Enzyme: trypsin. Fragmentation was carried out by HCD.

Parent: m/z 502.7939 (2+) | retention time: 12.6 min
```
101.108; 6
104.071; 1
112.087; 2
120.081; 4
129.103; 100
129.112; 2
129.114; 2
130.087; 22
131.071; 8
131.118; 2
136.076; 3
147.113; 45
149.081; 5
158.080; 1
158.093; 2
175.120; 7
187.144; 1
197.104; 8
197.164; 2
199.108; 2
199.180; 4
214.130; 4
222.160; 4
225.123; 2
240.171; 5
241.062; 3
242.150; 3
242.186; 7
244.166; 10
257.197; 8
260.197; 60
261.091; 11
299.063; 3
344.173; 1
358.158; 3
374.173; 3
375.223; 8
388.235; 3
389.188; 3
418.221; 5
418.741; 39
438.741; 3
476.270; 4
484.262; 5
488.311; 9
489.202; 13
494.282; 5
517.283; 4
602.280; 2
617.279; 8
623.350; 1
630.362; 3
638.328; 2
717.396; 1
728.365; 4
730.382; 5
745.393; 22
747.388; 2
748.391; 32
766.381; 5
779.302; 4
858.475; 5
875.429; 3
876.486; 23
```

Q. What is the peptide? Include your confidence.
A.
* KKMEIDLK: very high, 99%

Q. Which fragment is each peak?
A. {"y1": 147.113, "y2": 260.197, "y3": 375.223, "y4": 488.311, "y6": 748.391, "y7": 876.486, "b2": 257.197, "b3": 388.235, "b4": 517.283, "b5": 630.362, "b6": 745.393, "b7": 858.475, "y1-H2O": 129.103, "y1-NH3": 130.087, "y2-H2O": 242.186, "y6-H2O": 730.382, "b2-NH3": 240.171, "b6-NH3": 728.365, "a1": 101.108, "a6": 717.396, "p-NH3^2+": 494.282, "internal-ME": 261.091, "internal-EID": 358.158, "internal-MEI": 374.173, "internal-KME": 389.188, "internal-MEID": 489.202}

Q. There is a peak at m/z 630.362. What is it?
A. The ion at m/z 630.362 is b5, corresponding to the first 5 residues (KKMEI), charge 1+.

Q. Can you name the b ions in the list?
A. b2, b3, b4, b5, b6 and b7.

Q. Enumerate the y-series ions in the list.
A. y1, y2, y3, y4, y6 and y7.

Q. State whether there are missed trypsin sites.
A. 2 missed: after K1 and K2.